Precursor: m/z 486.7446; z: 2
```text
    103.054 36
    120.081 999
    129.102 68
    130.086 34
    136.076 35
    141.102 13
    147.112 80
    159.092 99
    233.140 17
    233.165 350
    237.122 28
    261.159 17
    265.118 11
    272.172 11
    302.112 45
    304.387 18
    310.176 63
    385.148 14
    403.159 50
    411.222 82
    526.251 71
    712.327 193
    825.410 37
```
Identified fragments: {"120.08": "immonium F", "129.10": "y1-18", "130.09": "y1-17", "136.08": "immonium Y", "147.11": "y1", "159.09": "immonium W", "233.17": "a2", "237.12": "internal TY-28", "261.16": "b2", "265.12": "internal TY", "302.11": "internal WD", "310.18": "y2", "385.15": "internal WDT-18", "403.16": "internal WDT", "411.22": "y3", "526.25": "y4", "712.33": "y5", "825.41": "y6"}
Candidate: FLWDTYK
How sure: very strong, 99%
Modified residues: none; Elemental formula: C49H65N9O12; Monoisotopic mass: 971.4753 Da; Error: -0.6 ppm; Intensity explained: 96%; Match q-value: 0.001; Protein: PCI domain-containing protein (PCOR1329_LOCUS43059, A0ABN9TZS1); Measured neutral mass: 971.475 Da; Stretches of unproven order: none

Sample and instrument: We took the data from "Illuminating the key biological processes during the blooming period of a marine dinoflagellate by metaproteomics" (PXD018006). The sample material stems from Prorocentrum donghaiense. Sample conditions: material: cells (field phytoplankton); setting: coastal sea, dinoflagellate bloom area; extract: tryptic peptides, high-pH reversed-phase fraction. Peptides were generated by digestion with trypsin. Data were collected with HCD fragmentation on Q Exactive HF.